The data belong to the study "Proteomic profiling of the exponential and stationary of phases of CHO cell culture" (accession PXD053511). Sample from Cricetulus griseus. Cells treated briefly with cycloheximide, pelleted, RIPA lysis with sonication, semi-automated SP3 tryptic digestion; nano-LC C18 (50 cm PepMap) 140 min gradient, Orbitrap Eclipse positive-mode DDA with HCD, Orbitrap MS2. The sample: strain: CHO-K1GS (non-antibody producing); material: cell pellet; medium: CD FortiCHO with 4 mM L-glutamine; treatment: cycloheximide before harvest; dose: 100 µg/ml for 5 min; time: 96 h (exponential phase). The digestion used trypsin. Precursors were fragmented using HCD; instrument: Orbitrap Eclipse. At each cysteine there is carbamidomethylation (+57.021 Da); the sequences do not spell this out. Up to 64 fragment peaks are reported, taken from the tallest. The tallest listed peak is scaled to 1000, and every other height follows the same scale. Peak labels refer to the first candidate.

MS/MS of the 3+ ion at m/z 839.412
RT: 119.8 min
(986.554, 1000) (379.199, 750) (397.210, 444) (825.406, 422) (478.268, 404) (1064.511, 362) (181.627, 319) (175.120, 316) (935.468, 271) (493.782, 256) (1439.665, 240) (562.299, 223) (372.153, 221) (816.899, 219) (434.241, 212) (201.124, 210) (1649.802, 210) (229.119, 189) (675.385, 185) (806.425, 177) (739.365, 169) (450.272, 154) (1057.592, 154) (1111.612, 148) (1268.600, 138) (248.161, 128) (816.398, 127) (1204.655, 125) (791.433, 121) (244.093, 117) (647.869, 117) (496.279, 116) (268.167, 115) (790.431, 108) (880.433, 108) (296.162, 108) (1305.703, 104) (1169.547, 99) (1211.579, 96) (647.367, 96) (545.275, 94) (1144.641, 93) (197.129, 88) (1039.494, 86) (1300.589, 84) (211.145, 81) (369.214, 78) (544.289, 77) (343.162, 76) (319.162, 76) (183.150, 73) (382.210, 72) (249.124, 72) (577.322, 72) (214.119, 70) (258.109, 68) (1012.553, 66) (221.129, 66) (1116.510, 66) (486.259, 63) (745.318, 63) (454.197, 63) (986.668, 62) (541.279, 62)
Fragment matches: y2 248.161, y3 434.241, y4 562.299, y5 675.385, y6 806.425, y7 935.468, y8 1064.511, y9 1211.579, y10 1268.600, y12 1439.665, y14 1649.802, y14++ 825.406, b3 296.162, b4 397.210, b5 496.279, b7 739.365, y4-H2O 544.289, y4-NH3 545.275, y14-H2O++ 816.398, y14-NH3++ 816.899, y15-H2O++ 880.433, b4-H2O 379.199, b5-H2O 478.268, a2 197.129, a3 268.167, a4 369.214, internal PL-CO 183.150, internal TV 201.124, internal PL 211.145, internal VN 214.119, internal NE 244.093, internal EQ 258.109, internal VNE 343.162, internal NEQ 372.153, internal PLGN 382.210
Best match: [-17.0265]-QLATVNEQPLGNGFEEMIQWTK
Assignment confidence: 0.99
Modifications: cyclisation to pyroglutamate on the N-terminus
Chemical formula: C112H170N28O36S
Share of listed intensity explained: 60%
Backbone bonds with an ion: 15 of 21
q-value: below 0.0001
Observed mass: 2515.214 Da
Order not fixed by the main ion series: Q1-A3, N6-E7, P9-L10, G11-N12, T21-K22
Probable second peptide in the scan: VETGVLKPGMVVTFAPVNVTTEVK (3+, m/z 839.14): b2 229.119, b5 486.259, y5 577.322, y7 790.431, y9 986.554, b10 1012.553, y10 1057.592, y11 1204.655, y12 1305.703